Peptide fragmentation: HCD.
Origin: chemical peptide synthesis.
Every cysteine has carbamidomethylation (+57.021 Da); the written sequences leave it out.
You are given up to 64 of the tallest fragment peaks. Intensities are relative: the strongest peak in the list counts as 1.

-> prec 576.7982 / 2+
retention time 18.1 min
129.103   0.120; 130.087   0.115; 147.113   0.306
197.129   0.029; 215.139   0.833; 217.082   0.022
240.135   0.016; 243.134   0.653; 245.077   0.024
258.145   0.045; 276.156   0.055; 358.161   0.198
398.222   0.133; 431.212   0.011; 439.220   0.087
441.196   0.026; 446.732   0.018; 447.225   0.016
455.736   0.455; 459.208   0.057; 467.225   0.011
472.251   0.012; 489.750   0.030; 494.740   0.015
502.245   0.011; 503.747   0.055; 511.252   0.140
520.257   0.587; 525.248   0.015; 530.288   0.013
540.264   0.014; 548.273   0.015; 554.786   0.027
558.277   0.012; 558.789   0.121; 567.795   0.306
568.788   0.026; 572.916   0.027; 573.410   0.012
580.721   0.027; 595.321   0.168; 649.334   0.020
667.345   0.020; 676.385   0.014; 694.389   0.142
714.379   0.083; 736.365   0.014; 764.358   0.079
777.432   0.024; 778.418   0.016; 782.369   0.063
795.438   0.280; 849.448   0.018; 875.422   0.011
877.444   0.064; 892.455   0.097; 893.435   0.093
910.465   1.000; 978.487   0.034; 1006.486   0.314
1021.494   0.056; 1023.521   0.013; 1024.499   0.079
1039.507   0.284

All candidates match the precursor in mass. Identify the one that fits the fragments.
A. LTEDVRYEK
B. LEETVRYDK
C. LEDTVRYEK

C; LEDTVRYEK. The number of matched b and y ions is 14 for A, 8 for B and 19 for C.

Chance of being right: 99%
Explained peaks:
mz,ion
147.113,y1
276.156,y2
439.220,y3
595.321,y4
694.389,y5
795.438,y6
398.222,y6 2+
910.465,y7
455.736,y7 2+
1039.507,y8
520.257,y8 2+
243.134,b2
358.161,b3
459.208,b4
558.277,b5
714.379,b6
877.444,b7
1006.486,b8
503.747,b8 2+
129.103,y1-H2O
130.087,y1-NH3
258.145,y2-H2O
676.385,y5-H2O
777.432,y6-H2O
778.418,y6-NH3
892.455,y7-H2O
893.435,y7-NH3
446.732,y7-H2O 2+
447.225,y7-NH3 2+
1021.494,y8-H2O
511.252,y8-H2O 2+
441.196,b4-H2O
540.264,b5-H2O
494.740,b8-H2O 2+
215.139,a2
431.212,a4
849.448,a7
978.487,a8
567.795,precursor-H2O 2+
217.082,DT internal
245.077,ED internal
472.251,DTVR internal